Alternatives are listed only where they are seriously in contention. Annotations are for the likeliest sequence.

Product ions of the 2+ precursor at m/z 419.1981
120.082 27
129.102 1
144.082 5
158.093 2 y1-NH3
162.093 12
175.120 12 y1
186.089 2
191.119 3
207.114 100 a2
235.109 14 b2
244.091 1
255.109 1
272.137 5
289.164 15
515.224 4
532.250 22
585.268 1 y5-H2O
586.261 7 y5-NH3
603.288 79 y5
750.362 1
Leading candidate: YAGNQER
Conf.: leaning
Runners-up: none in contention

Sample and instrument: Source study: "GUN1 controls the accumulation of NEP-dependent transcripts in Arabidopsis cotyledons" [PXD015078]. The origin of the sample is Arabidopsis thaliana. The sample: strain: Col-0; genotype: wild type; material: seedlings (cotyledons); treatment: lincomycin; time: 6 days after sowing; extract: soluble protein fraction. The protease used was trypsin. These spectra were measured on Q Exactive.